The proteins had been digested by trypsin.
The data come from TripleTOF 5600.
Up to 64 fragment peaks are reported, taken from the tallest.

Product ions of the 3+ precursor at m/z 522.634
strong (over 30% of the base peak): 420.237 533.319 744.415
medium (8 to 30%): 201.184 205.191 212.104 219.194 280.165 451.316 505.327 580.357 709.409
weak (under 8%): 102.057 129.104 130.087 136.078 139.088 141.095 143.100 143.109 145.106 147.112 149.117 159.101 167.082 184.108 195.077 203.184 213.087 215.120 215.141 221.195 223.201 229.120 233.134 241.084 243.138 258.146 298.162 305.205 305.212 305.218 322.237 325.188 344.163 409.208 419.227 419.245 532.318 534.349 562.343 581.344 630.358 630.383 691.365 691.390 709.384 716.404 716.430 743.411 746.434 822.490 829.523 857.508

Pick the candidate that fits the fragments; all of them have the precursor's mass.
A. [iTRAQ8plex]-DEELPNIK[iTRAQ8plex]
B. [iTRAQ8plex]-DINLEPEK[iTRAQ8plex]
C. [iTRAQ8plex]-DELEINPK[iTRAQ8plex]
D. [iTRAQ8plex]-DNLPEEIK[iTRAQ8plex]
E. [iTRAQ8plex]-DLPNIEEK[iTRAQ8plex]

Selected: E, [iTRAQ8plex]-DLPNIEEK[iTRAQ8plex].

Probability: 0.99
Annotation: 451.316 [y1], 580.357 [y2], 709.409 [y3], 822.490 [y4], 420.237 [b1], 533.319 [b2], 630.383 [b3], 744.415 [b4], 857.508 [b5], 562.343 [y2-18], 691.390 [y3-18], 505.327 [a2], 184.108 [internal PN-28], 212.104 [internal PN], 325.188 [internal LPN], 305.212 [whole tag]